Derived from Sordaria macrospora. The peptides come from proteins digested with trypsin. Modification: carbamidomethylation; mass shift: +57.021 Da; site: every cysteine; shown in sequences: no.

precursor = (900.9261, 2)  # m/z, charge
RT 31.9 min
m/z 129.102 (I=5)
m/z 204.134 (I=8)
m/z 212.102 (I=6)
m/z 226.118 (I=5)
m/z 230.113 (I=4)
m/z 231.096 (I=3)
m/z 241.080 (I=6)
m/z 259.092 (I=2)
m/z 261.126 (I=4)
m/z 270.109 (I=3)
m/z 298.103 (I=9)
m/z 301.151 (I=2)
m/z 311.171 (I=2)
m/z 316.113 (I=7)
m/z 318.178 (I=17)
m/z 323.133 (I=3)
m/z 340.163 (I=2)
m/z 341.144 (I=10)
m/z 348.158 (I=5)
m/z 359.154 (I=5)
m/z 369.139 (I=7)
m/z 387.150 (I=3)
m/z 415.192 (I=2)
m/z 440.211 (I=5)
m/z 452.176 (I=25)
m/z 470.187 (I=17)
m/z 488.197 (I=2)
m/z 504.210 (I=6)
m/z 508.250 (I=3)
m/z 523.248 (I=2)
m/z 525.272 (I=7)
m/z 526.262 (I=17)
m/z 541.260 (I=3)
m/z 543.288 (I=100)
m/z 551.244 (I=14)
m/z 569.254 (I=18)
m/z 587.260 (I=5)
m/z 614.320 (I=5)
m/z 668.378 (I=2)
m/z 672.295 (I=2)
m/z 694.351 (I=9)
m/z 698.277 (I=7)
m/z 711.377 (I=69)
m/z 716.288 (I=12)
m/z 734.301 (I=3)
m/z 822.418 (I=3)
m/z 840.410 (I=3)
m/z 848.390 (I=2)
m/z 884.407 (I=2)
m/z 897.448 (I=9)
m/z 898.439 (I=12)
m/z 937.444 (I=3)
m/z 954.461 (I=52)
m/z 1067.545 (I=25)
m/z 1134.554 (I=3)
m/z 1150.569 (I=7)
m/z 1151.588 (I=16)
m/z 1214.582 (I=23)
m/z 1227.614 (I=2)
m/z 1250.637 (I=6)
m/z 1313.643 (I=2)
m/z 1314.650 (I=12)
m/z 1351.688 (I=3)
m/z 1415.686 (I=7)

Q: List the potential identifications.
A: EEGATVM[+15.9949]LGGEPAPQNGK
How sure: almost certain, 99%

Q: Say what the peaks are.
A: 204.134 = y2, 318.178 = y3, 543.288 = y5, 614.320 = y6, 711.377 = y7, 840.410 = y8, 897.448 = y9, 954.461 = y10, 1067.545 = y11, 1214.582 = y12, 1313.643 = y13, 259.092 = b2, 316.113 = b3, 387.150 = b4, 488.197 = b5, 587.260 = b6, 734.301 = b7, 129.102 = y1-H2O, 301.151 = y3-NH3, 526.262 = y5-NH3, 694.351 = y7-NH3, 822.418 = y8-H2O, 440.211 = y9-H2O++, 937.444 = y10-NH3, 525.272 = y11-H2O++, 241.080 = b2-H2O, 298.103 = b3-H2O, 369.139 = b4-H2O, 470.187 = b5-H2O, 569.254 = b6-H2O, 716.288 = b7-H2O, 231.096 = a2, 359.154 = a4, 212.102 = int GAT-H2O, 226.118 = int PQ, 230.113 = int GAT, 261.126 = int M[+15.9949]L, 340.163 = int PQN, 341.144 = int GGEP, 348.158 = int TVM[+15.9949], 508.250 = int PAPQN

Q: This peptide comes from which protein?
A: aldehyde dehydrogenase (NAD(+)) (SMACR_06449, A0A8S8ZH80), residues 408 to 425.

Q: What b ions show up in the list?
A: b2, b3, b4, b5, b6 and b7.

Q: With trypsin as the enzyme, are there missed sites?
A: None present.